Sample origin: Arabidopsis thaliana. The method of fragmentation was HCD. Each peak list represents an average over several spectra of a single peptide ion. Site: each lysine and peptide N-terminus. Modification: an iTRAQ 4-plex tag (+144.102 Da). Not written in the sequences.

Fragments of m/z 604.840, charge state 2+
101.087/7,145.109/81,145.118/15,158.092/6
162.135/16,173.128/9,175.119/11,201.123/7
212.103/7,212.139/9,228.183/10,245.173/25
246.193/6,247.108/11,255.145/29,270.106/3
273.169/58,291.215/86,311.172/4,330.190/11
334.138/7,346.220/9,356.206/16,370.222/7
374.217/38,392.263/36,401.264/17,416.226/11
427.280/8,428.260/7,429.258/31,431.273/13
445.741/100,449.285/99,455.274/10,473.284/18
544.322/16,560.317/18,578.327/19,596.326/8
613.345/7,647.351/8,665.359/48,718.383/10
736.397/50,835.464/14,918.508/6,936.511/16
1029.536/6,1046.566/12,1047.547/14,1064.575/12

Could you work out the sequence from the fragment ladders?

Precursor m/z = 604.840, charge = 2+, neutral mass = 1207.665 Da.

We read the y series from the C-terminus, starting from water plus a proton (19.018):
y1 291.215: +272.197 = K(+144.10)
y2 392.263: +101.048 = T
y3 449.285: +57.022 = G
y4 578.327: +129.042 = E
y5 665.359: +87.032 = S
y6 736.397: +71.038 = A
y7 835.464: +99.067 = V
y8 936.511: +101.047 = T
Taking the last y ion from MH+ leaves 272.16 = Q with the terminal +144.10

b ladder, read from the N-terminal end, beginning with a proton (1.007):
b1 273.169: +272.162 = Q with the terminal +144.10
b2 374.217: +101.048 = T
b3 473.284: +99.067 = V
b4 544.322: +71.038 = A

The peptide matched here is QTVASEGTK; its mass is calculated as 1207.665 Da.

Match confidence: confident
Fragment ions:
449.285: y3
291.215: y1
145.109: tag ion
273.169: b1
736.397: y6
665.359: y5
374.217: b2
392.263: y2
245.173: a1
578.327: y4
473.284: b3
560.317: y4-H2O
936.511: y8
544.322: b4
356.206: b2-H2O
835.464: y7
431.273: y3-H2O
455.274: b3-H2O
718.383: y6-H2O
346.220: a2
173.128: int(TV-CO)
647.351: y5-H2O
596.326: precursor-NH3²⁺
201.123: int(TV)
613.345: b5-H2O
918.508: y8-H2O